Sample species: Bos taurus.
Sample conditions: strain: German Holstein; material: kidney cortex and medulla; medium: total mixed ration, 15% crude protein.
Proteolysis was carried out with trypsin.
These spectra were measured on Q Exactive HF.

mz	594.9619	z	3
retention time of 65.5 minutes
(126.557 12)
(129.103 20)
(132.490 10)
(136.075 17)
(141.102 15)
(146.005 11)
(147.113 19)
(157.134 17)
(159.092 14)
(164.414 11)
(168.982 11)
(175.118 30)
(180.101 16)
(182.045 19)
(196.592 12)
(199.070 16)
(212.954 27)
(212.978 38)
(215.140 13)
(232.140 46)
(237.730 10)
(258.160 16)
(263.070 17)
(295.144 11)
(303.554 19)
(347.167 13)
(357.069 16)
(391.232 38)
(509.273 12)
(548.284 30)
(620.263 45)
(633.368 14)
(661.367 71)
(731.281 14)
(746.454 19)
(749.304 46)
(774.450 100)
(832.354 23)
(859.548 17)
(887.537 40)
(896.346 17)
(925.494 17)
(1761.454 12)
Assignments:
mz,ion
774.450,b6
661.367,b5
749.304,y7
232.140,y2
620.263,y6
887.537,b7
175.118,y1
548.284,b4
746.454,a6
136.075,imm(Y)
896.346,y8
633.368,a5
347.167,y3
509.273,b8-NH3++
Assignment: RDYLLLLM(+15.99)EGTDDGR
Reliability: 99%
Modified residues: oxidation on M8
Mass error: +1.2 ppm
Matched intensity: 51%
Bond coverage: 9 of 14
Neutral mass: 1781.864 Da
Residues whose order the peaks leave open: R1-L4, G10-D12